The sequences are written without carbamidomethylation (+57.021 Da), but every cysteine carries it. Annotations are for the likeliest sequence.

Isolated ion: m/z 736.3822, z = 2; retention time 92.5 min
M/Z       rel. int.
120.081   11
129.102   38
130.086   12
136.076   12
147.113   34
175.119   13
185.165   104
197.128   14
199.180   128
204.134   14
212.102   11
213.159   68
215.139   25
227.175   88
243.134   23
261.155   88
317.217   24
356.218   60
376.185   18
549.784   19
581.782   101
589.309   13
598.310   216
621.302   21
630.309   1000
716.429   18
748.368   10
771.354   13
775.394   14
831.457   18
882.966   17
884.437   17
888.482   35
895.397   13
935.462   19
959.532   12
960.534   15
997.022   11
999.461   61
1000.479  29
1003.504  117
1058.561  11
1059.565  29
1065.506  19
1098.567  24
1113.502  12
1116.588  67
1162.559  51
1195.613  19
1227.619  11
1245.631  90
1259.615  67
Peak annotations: {"y1-H2O": 129.102, "y1-NH3": 130.086, "y1": 147.113, "a2": 185.165, "int. VP": 197.128, "y2": 204.134, "b2": 213.159, "y3": 261.155, "y4": 376.185, "y11-CH4SO++": 549.784, "y11++": 581.782, "y12-CH4SO++": 598.310, "y12-H2O++": 621.302, "y12++": 630.309, "y7": 748.368, "y8": 895.397, "y10": 1065.506, "y11-CH4SO": 1098.567, "y11": 1162.559, "y12-CH4SO": 1195.613, "y12": 1259.615}
Top hit: LVPPGIM[Oxidation]MQIDGGK
Certainty: 0.95
Other candidates: LVPPGIMM[Oxidation]QIDGGK, probability 0.05
Elemental formula: C64H110N16O19S2 | Error: -5.2 ppm | Share of listed intensity explained: 66% | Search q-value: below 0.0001 | Organism: Rhizobium johnstonii | Observed mass: 1470.750 Da | Stretches of unproven order: L1-V2, G5-I6, M8-I10

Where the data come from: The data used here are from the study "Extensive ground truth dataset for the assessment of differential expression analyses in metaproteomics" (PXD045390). Proteins were cut into peptides with trypsin. Instrument: Orbitrap Exploris 480; fragmentation: HCD.